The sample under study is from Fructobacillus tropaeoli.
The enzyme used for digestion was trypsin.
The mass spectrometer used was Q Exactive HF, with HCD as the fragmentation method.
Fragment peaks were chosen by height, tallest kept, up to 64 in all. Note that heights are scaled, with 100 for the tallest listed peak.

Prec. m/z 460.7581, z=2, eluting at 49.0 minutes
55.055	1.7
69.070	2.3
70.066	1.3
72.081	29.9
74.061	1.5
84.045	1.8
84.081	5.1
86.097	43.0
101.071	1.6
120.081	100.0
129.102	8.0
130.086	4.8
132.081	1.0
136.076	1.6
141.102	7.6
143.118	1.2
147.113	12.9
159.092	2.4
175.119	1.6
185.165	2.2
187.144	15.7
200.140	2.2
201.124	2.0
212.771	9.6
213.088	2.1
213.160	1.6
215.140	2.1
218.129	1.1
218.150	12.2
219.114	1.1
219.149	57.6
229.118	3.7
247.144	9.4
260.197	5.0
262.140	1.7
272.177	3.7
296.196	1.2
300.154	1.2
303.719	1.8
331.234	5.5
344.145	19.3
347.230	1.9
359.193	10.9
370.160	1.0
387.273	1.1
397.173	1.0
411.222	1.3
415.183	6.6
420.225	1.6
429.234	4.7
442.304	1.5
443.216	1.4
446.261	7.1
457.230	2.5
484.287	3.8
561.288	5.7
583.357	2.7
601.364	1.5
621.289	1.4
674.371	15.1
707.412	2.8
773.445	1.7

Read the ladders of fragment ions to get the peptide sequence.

The precursor has m/z 460.7581 and charge 2+, which gives a neutral mass of 919.502 Da.

Stepping through the y ions from the C-terminus, beginning from water plus a proton (19.018):
y1 147.113: +128.095 = K
y2 218.150: +71.037 = A
y3 331.234: +113.084 = L/I
y4 446.261: +115.027 = D
y5 561.288: +115.027 = D
y6 674.371: +113.083 = L/I
y7 773.445: +99.074 = V
MH+ exceeds the last y ion by 147.06, corresponding to F

Sequence matched: FVIDDLAK (theoretical mass 919.501 Da). The masses do not tell L from I, so that choice is not read from the ladders.

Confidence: confident, 99%
What each peak is: 72.081 (V immonium), 84.081 (K-NH3 immonium), 86.097 (L/I immonium), 120.081 (F immonium), 129.102 (y1-H2O), 130.086 (y1-NH3), 147.113 (y1), 185.165 (VI-CO internal), 200.140 (y2-H2O), 201.124 (y2-NH3), 213.160 (VI internal), 218.150 (y2), 219.149 (a2), 229.118 (ID internal), 247.144 (b2), 300.154 (DLA internal), 331.234 (y3), 344.145 (IDD internal), 415.183 (DDLA internal), 429.234 (y4-NH3), 443.216 (VIDD internal), 446.261 (y4), 457.230 (IDDL internal), 561.288 (y5), 674.371 (y6), 773.445 (y7)